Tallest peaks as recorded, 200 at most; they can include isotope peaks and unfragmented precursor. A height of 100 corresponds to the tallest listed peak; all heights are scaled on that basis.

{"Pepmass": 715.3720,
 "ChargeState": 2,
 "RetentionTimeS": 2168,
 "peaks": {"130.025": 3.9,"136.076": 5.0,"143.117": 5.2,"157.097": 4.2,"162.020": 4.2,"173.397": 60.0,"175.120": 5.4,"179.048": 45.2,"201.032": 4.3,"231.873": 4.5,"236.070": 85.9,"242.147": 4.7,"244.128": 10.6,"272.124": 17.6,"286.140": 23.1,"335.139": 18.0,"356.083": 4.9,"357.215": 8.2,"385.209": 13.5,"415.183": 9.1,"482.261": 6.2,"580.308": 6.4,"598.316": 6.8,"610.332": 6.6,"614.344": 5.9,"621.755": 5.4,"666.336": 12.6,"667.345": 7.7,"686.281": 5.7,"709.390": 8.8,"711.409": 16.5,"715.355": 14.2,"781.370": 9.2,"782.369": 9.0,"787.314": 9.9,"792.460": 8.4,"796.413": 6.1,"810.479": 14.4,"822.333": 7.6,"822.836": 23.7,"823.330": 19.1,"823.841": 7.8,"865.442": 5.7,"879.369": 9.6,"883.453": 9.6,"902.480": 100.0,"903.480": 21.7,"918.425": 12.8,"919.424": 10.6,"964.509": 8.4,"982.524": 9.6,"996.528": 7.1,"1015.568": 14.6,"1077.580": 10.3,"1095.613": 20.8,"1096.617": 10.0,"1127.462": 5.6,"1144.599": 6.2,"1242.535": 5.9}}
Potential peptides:
- VGEVPVGASSVLVGC[Carbamidomethyl], very high
Modified residues: carbamidomethylation on C15 | Chemical formula: C61H104N16O21S | Precursor error: +0.8 ppm | Explained intensity: 35% | Protein match: Molybdopterin synthase catalytic subunit 1 (moaE1, A0A0D8FUN6) | Taxon: Ferrimicrobium acidiphilum | Observed mass: 1428.729 Da | Specificity: one end was not made by the enzyme
Fragment assignments: y1 at 179.048, y2 at 236.070, y3 at 335.139, y12 at 1144.599, b2 at 157.097, b3 at 286.140, b4 at 385.209, b5 at 482.261, b8 at 709.390, b9 at 796.413, b10 at 883.453, b11 at 982.524, b12 at 1095.613, b10-H2O at 865.442, b11-H2O at 964.509, a4 at 357.215, b12 13C at 1096.617

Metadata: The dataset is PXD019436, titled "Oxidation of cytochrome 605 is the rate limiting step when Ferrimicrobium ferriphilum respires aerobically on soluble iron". Species: Ferrimicrobium acidiphilum DSM 19497. The digest was prepared with trypsin. Instrument used: Orbitrap Fusion. Fragmentation used: HCD.